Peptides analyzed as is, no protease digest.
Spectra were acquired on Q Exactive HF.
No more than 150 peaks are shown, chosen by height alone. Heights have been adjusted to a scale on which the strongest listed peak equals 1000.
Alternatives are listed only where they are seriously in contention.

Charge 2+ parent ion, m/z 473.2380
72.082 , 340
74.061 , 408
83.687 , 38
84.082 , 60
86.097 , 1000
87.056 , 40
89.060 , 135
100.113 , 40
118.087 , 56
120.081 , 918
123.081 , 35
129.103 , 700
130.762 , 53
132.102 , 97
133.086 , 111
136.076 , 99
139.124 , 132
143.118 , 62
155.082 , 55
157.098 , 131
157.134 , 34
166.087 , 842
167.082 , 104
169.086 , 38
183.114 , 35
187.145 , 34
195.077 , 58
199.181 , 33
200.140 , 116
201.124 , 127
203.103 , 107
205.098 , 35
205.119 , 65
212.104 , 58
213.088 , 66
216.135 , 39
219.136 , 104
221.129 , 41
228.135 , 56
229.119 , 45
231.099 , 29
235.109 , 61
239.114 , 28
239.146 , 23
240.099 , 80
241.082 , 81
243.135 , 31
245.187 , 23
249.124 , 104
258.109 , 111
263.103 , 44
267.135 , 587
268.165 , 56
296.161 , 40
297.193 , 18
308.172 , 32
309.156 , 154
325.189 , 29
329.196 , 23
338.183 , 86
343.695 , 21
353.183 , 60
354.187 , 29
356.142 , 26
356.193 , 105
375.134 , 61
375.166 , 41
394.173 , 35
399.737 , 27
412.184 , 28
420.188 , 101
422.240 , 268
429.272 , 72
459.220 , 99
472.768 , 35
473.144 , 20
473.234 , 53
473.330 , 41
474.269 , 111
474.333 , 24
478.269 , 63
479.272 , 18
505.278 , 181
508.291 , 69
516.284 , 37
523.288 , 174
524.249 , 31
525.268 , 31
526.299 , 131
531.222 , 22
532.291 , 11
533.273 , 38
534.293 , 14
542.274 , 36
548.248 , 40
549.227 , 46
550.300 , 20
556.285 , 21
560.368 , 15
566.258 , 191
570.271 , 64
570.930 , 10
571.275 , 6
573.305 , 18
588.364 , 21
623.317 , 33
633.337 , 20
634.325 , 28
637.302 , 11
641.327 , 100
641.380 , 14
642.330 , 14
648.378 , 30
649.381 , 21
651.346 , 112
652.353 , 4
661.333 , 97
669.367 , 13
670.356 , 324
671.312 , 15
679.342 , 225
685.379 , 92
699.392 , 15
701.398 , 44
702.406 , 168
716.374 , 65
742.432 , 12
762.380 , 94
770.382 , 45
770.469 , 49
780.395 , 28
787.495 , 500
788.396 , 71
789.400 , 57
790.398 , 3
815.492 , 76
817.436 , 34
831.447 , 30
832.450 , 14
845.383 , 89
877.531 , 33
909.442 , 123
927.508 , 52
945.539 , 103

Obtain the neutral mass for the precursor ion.
944.461 Da, i.e. (m/z − 1.00728) × 2.

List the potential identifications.
QEPGPGLTF, probability 0.99

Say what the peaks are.
Imm-L/I = 86.097, Imm-F = 120.081, y1 = 166.087, y2 = 267.135, Imm-T = 74.061, y7-H2O = 670.356, PGPGL internal = 422.240, b7 = 679.342, b6 = 566.258, PGPGLT internal = 523.288, PGPG internal = 309.156, a7 = 651.346, b2 = 258.109, y2-H2O = 249.124, b7-H2O = 661.333, b8-H2O = 762.380, b2-NH3 = 241.082, b2-H2O = 240.099, GPG internal = 212.104, PGL internal = 268.165, b6-NH3 = 549.227, b6-H2O = 548.248, y5-H2O = 516.284, b4-H2O = 394.173, GPGL internal = 325.189, b4 = 412.184, b8 = 780.395, y6-H2O = 573.305, y5 = 534.293, a7 isotope = 652.353

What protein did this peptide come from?
Trinucleotide repeat-containing gene 18 protein (TNRC18, O15417), residues 2527 to 2535.